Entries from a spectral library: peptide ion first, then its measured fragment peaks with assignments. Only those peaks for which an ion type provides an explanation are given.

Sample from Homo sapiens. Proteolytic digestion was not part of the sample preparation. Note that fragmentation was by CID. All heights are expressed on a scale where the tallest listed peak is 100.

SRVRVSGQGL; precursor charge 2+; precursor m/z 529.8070
189.124	21	y2
227.114	34	b2-NH3
244.141	17	b2
371.720	25	b7++
435.749	29	b8++
455.748	37	b9-NH3++
464.260	66	b9++
482.284	30	b4-NH3
499.309	16	b4
581.353	59	b5-NH3
668.385	64	b6-NH3
716.407	21	y7
725.407	43	b7-NH3
815.475	87	y8
853.465	100	b8-NH3
910.486	40	b9-NH3
Certainty: high

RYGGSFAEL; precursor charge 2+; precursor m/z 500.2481
201.087	7	internal AE
243.134	16	y2-H2O
261.144	7	y2
361.175	5	b7-H2O++
370.180	10	b7++
425.696	25	b8-H2O++
434.701	74	b8++
521.245	5	b5
668.317	21	b6
739.353	49	b7
868.396	100	b8
Certainty: high

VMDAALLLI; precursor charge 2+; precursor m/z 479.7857
227.175	14	y2-H2O
245.186	16	y2
340.259	5	y3-H2O
358.270	57	y3
488.217	11	b5
601.302	100	b6
714.386	20	b7
827.470	43	b8
Certainty: high

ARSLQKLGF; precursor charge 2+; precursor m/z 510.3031
166.086	9	y1
211.119	7	b2-NH3
223.108	10	y2
336.192	8	y3
390.248	93	b7-H2O++
399.253	100	b7++
419.252	7	b8-NH3++
427.764	28	b8++
464.288	13	y4
556.321	48	b5
684.416	75	b6
792.461	7	y7
797.499	13	b7
Certainty: high

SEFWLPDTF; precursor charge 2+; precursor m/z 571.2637
364.151	2	b3
461.203	4	y4-H2O
479.214	100	y4
522.235	4	a4
550.230	42	b4
592.298	49	y5
635.316	3	a5
645.303	7	b5-H2O
663.314	100	b5
760.368	2	b6
976.448	2	b8
Certainty: high